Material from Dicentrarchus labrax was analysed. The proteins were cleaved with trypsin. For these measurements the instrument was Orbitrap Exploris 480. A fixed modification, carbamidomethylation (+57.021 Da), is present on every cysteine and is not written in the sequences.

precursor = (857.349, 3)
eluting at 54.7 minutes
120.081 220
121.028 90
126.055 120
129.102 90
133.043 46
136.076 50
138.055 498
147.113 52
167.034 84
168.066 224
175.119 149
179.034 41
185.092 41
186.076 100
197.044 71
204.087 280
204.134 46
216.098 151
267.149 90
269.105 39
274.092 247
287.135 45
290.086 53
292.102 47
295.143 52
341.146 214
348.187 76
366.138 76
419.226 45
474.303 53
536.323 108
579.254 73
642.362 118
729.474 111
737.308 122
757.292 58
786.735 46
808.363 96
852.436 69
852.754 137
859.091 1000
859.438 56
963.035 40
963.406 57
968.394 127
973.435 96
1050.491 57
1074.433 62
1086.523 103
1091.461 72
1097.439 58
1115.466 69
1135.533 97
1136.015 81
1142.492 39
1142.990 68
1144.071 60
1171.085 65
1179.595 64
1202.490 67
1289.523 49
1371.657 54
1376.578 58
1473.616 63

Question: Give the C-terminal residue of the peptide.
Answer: That is lysine (K).

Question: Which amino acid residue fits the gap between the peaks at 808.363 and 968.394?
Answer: The distance between the peaks is 160.031, which fits the residue mass of cysteine (C) with carbamidomethylation, 160.031.

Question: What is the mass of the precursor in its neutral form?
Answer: 2569.025 Da, found by subtracting 1.00728 from the m/z and multiplying the difference by 3.

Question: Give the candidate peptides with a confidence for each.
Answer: FFSSGCAPGADPSSSFCTQCAGSGK
Posterior probability: 99%

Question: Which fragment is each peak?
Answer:
  120.081 immonium F
  341.146 PGAD internal
  216.098 AGS internal
  968.394 y9
  737.308 y14++
  808.363 y8
  129.102 y1-H2O
  267.149 a2
  348.187 y4
  579.254 y6
  1115.466 y10
  1202.490 y11
  1473.616 y14
  757.292 b7
  1097.439 b11
  295.143 b2
  147.113 y1
  1289.523 y12
  133.043 immonium C(cam)
  204.134 y2
  419.226 y5

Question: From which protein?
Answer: Serotransferrin (A0A8C4EL87), residues 513 to 537; the same sequence is also encoded elsewhere (other genes: 6).

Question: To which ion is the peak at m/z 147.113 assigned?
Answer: The peak at m/z 147.113 is assigned to y1, which represents the last residue (K), charge 1+.

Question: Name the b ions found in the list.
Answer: b2, b7 and b11.